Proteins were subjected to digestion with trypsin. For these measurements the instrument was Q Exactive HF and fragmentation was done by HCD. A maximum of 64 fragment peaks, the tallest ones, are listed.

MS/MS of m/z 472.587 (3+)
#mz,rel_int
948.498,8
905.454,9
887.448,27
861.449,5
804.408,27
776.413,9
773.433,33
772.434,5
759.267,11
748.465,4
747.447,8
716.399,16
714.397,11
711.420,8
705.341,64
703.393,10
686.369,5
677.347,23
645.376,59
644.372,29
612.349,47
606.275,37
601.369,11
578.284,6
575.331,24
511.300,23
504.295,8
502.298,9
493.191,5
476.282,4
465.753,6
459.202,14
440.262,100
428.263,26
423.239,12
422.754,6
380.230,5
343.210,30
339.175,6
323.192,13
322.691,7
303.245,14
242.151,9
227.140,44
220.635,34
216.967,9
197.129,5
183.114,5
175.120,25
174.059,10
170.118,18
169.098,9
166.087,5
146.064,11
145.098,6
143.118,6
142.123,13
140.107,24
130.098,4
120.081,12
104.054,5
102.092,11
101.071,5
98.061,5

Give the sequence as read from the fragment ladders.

With m/z 472.587 and charge 3+, the precursor has a neutral mass of 1414.739 Da.

y series from the C-terminal end, starting value H2O + H+ (19.018):
y1 175.120: +156.102 = R
y3 343.210: +168.090 = a gap that fits A + P (order open)
y4 440.262: +97.052 = P
y5 511.300: +71.038 = A
y6 612.349: +101.049 = T
y7 711.420: +99.071 = V
Step from the last y ion to MH+: 704.33 = a stretch of undetermined residues

Reading the b ions from the N-terminus, with a proton (1.007) as the start:
b1 174.059: +173.052 = M with the terminal +42.01
b3 459.202: +285.143 = a gap that fits E + R, or V + W (order open)
b4 606.275: +147.073 = F
b5 705.341: +99.066 = V
b6 804.408: +99.067 = V
b7 905.454: +101.046 = T

So far the sequence reads [Acetyl]-M{285.143}FVVTAP{168.090}R, with masses in place of the unread parts.

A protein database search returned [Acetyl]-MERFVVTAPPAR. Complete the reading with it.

285.143: ER, 285.144 by calculation
168.090: PA, 168.090 by calculation
The whole peptide comes to 1414.739 Da, against 1414.739 measured.

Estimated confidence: secure
Fragment matches: 175.120 y1, 343.210 y3, 440.262 y4, 220.635 y4²⁺, 511.300 y5, 612.349 y6, 711.420 y7, 174.059 b1, 459.202 b3, 606.275 b4, 705.341 b5, 804.408 b6, 905.454 b7, 423.239 y4-NH3, 887.448 b7-H2O, 146.064 a1, 677.347 a5, 776.413 a6, 169.098 internal AP, 104.054 immonium M, 120.081 immonium F